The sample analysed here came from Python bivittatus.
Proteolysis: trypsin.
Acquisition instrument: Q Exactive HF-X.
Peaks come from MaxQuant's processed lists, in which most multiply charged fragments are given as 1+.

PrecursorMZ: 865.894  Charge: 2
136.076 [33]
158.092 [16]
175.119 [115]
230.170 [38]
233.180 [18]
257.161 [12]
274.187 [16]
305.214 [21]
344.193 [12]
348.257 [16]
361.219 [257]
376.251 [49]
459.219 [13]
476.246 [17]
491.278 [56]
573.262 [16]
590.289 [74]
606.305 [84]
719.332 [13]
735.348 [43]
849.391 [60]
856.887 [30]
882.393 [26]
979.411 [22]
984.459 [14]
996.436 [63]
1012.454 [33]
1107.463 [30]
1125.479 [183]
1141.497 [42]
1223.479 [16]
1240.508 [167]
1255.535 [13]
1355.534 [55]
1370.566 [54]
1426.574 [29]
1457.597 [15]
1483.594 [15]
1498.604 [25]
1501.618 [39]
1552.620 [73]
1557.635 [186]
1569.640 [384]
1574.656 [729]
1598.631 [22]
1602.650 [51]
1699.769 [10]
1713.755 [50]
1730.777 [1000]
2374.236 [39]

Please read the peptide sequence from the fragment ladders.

The precursor m/z of 865.894 at charge 2+ translates to a neutral mass of 1729.773 Da.

y series, C-terminal end first, starting from the mass of water plus a proton (19.018):
y1 175.119: +156.101 = R
y2 274.187: +99.068 = V
y3 361.219: +87.032 = S
y4 476.246: +115.027 = D
y5 590.289: +114.043 = N
y6 719.332: +129.043 = E
y7 882.393: +163.061 = Y
y8 996.436: +114.043 = N
y9 1125.479: +129.043 = E
y10 1240.508: +115.029 = D
y11 1355.534: +115.026 = D
Between the last y ion and the whole peptide (MH+): 375.25 = A with the terminal +304.21

Stepping through the b ions from the N-terminus, beginning from a proton (1.007):
b1 376.251: +375.244 = A with the terminal +304.21
b2 491.278: +115.027 = D
b3 606.305: +115.027 = D
b4 735.348: +129.043 = E
b5 849.391: +114.043 = N
b6 1012.454: +163.063 = Y
b7 1141.497: +129.043 = E
b8 1255.535: +114.038 = N
b9 1370.566: +115.031 = D
b10 1457.597: +87.031 = S
Beyond the last b ion, up to the whole peptide (MH+, less water): 255.17 = a gap that could be R + V

The peptide comes out as [TMTpro]-ADDENYENDSVR, calculated mass 1729.772 Da.

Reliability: secure, 99%
Labelled peaks: y1 +R at 175.119, y2 +V at 274.187, y3 +S at 361.219, y4 +D at 476.246, y5 +N at 590.289, y6 +E at 719.332, y7 +Y at 882.393, y8 +N at 996.436, y9 +E at 1125.479, y10 +D at 1240.508, y11 +D at 1355.534, b1 +[TMTpro]-A at 376.251, b2 +D at 491.278, b3 +D at 606.305, b4 +E at 735.348, b5 +N at 849.391, b6 +Y at 1012.454, b7 +E at 1141.497, b8 +N at 1255.535, b9 +D at 1370.566, b10 +S at 1457.597, y1-NH3 at 158.092, y2-NH3 at 257.161, y3-NH3 at 344.193, y4-NH3 at 459.219, y5-NH3 at 573.262, y8-NH3 at 979.411, y9-H2O at 1107.463, y10-NH3 at 1223.479, a1 at 348.257, a6 at 984.459, prec-H2O++ at 856.887, prec at 1730.777, immonium Y at 136.076, cleaved tag at 305.214